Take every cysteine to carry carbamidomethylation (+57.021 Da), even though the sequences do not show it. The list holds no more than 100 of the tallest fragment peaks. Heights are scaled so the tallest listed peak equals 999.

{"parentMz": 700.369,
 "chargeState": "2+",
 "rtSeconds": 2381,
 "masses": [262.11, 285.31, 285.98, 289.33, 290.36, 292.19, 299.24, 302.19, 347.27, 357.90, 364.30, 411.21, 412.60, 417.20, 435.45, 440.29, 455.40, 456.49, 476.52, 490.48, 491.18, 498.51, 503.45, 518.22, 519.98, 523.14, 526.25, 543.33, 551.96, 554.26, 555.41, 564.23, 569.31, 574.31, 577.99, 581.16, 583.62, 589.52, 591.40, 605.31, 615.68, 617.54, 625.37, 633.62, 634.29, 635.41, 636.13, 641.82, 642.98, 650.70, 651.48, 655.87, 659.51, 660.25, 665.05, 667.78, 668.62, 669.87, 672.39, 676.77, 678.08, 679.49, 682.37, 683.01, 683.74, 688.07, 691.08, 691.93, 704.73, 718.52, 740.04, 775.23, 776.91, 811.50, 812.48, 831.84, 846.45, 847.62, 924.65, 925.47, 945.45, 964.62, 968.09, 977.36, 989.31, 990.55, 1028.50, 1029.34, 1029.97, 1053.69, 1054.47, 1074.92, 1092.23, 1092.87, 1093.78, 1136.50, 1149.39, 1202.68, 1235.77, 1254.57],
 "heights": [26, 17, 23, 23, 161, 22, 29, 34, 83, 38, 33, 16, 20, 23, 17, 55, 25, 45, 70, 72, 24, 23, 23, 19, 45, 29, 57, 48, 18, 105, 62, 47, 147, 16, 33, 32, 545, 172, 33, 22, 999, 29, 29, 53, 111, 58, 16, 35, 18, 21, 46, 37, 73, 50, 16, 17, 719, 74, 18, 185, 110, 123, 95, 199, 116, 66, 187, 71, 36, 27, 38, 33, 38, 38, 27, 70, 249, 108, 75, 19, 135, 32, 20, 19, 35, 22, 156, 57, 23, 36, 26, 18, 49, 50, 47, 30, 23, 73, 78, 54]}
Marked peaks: 290.36 is b3-H2O, 347.27 is y3, 526.25 is a5, 554.26 is b5, 589.52 is y5, 615.68 is y11²⁺, 625.37 is b6, 811.50 is b8, 846.45 is y8, 847.62 is y8 isotope, 945.45 is y9, 1136.50 is b11-H2O, 1235.77 is b12-H2O
Best match: AVHM[+15.9949]VAADLETVK, probability 99%
Chemical formula: C60H102N16O20S; Monoisotopic mass: 1398.7177 Da; Matched intensity: 29%; Bonds covered: 6 of 12; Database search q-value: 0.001; Cleavage: one end was not made by the enzyme

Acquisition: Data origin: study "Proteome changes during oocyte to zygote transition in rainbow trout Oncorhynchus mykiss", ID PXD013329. Derived from Oncorhynchus mykiss. The sample: material: egg; extract: 1% SDS lysate, in-gel trypsin digest. The enzyme used for digestion was trypsin. Instrument = LTQ Orbitrap Elite; fragmentation = CID. Fragment m/z values are accurate only to about 0.5.